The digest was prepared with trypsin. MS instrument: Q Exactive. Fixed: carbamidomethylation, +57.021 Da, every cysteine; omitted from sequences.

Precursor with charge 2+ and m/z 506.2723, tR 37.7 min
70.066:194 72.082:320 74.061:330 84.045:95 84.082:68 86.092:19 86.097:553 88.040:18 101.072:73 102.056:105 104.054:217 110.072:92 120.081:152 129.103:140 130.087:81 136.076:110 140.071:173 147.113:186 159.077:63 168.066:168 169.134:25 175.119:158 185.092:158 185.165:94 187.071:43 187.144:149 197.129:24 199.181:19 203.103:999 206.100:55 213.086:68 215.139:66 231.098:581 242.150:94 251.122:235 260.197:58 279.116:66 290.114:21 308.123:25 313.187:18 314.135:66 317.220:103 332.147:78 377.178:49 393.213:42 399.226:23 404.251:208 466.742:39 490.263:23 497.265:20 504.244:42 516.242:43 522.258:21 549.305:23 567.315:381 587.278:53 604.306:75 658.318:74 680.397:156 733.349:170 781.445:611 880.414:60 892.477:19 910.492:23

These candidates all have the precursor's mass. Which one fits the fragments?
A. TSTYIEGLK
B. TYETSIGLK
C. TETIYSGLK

C, that is, TETIYSGLK. Matches among the b and y ions: 4 for A, 4 for B and 10 for C.

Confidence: 99%
Ion assignments: a1 74.061, immonium E-H2O 84.045, immonium K-NH3 84.082, immonium L/I 86.097, immonium E 102.056, y1-H2O 129.103, y1-NH3 130.087, immonium Y 136.076, y1 147.113, internal TI-CO 187.144, internal TI-H2O 197.129, a2 203.103, b2-H2O 213.086, internal TI 215.139, b2 231.098, y2 260.197, internal YSG-H2O 290.114, internal YSG 308.123, b3-H2O 314.135, y3 317.220, b3 332.147, y4 404.251, p-H2O²⁺ 497.265, y5-H2O 549.305, y5 567.315, y6 680.397, y7 781.445, y8-H2O 892.477, y8 910.492
Further peaks fit a co-eluting peptide: MFENLSDR (2+, m/z 506.23): y1 175.119, b2 279.116, y3 377.178, y4 490.263, y5 604.306, y6 733.349, y7 880.414